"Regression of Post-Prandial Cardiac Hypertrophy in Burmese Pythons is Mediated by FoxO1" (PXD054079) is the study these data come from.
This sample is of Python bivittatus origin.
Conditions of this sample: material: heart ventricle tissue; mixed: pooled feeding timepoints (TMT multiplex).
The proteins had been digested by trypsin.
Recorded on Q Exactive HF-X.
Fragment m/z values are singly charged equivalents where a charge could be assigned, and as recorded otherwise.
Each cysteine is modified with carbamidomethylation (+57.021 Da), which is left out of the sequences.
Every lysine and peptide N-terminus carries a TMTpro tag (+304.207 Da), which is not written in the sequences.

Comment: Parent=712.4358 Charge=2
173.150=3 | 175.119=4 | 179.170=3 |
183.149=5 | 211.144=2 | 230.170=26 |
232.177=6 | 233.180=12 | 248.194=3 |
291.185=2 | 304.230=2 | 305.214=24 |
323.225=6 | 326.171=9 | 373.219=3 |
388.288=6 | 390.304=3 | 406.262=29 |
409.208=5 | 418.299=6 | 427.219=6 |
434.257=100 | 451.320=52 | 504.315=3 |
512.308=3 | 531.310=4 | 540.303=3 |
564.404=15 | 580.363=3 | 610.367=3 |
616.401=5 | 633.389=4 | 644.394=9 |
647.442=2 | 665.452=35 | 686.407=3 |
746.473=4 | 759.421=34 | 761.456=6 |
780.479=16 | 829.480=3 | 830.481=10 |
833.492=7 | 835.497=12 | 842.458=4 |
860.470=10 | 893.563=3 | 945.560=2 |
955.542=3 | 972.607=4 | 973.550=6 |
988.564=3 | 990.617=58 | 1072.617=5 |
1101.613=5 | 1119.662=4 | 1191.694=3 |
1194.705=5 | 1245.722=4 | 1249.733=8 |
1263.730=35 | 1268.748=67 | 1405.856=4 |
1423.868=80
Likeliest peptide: EPLDTLK
Conf.: 0.99
Modified residues: only the fixed ones
Molecular formula: C52[13C]14H112N10[15N]4O19
Matched intensity: 64%
Backbone bonds with an ion: 6 of 6
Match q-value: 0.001
From protein: Mitochondrial amidoxime reducing component 2 (MARC2, A0A9F2R3H1)
Order not shown by the fragments: none
Fragment assignments: 451.32 y1, 564.40 y2, 665.45 y3, 780.48 y4, 893.56 y5, 990.62 y6, 434.26 b1, 531.31 b2, 644.39 b3, 759.42 b4, 860.47 b5, 973.55 b6, 647.44 y3-H2O, 972.61 y6-H2O, 842.46 b5-H2O, 955.54 b6-H2O, 406.26 a1, 616.40 a3, 945.56 a6, 1423.87 precursor, 183.15 PL-CO internal, 211.14 PL internal, 326.17 PLD internal, 427.22 PLDT internal, 540.30 PLDTL internal, 305.21 cleaved tag